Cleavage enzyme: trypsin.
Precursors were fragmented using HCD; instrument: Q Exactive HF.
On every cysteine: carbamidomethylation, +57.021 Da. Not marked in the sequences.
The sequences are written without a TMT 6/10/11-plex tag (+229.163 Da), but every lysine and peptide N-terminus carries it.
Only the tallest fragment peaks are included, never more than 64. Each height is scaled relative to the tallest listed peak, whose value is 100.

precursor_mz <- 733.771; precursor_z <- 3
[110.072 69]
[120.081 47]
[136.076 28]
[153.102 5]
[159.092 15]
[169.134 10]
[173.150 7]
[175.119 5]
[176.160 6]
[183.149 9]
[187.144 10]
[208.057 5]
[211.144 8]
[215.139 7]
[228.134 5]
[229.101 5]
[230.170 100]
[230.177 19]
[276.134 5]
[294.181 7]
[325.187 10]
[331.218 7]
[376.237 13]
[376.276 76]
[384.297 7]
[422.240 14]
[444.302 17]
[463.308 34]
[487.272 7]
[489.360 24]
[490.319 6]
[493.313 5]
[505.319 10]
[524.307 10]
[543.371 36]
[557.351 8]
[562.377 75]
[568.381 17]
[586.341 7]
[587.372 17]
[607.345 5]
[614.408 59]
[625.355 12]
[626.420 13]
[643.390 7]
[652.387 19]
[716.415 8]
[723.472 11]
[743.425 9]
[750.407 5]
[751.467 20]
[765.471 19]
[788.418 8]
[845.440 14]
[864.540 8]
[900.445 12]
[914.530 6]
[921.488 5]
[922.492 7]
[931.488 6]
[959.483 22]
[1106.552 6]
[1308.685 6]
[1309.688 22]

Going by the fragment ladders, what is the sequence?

With m/z 733.771 and charge 3+, the precursor has a neutral mass of 2198.291 Da.

Take water plus a proton (19.018) as the start and read the y series from the C-terminus:
y1 376.276: +357.258 = K(+229.16)
y2 505.319: +129.043 = E
y3 652.387: +147.068 = F
y4 765.471: +113.084 = L/I
y5 864.540: +99.069 = V
The gap from the last y ion to the whole peptide (MH+) is 1334.76, which corresponds to an unresolved gap

b series read N-terminus first; origin at a proton (1.007):
b1 331.218: +330.211 = T with the terminal +229.16
b2 444.302: +113.084 = L/I
b3 543.371: +99.069 = V
b4 614.408: +71.037 = A
b5 751.467: +137.059 = H
b6 914.530: +163.063 = Y

Between the cleavages of b 914.530 and y 864.540, by the precursor mass: 421.24 = an unresolved gap

The steps fix TLVAHY(421.24 Da)VLFEK, where a mass stands for residues that they leave open. Mass does not tell L from I, so L stands for either.

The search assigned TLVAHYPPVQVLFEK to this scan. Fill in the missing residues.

421.24 Da is PPVQ, whose residues add up to 421.233.
The peptide's calculated mass is 2198.287 Da.

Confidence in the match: 99%
What each peak is: 376.276 [y1]; 505.319 [y2]; 652.387 [y3]; 765.471 [y4]; 864.540 [y5]; 643.390 [y9²⁺]; 331.218 [b1]; 444.302 [b2]; 543.371 [b3]; 614.408 [b4]; 751.467 [b5]; 376.237 [b5²⁺]; 914.530 [b6]; 716.415 [y10-NH3²⁺]; 723.472 [a5]; 228.134 [int VQ]; 294.181 [int PPV]; 325.187 [int PVQ]; 422.240 [int PPVQ]; 110.072 [immonium H]; 120.081 [immonium F]; 136.076 [immonium Y]; 230.170 [whole tag]
Likely interfering peptide: FFTYGNFPLEQHLK/3 at m/z 733.74, with 489.360 [y2]; 524.307 [b2]; 625.355 [b3]; 626.420 [y3]; 788.418 [b4]; 845.440 [b5]; 959.483 [b6]; 1106.552 [b7]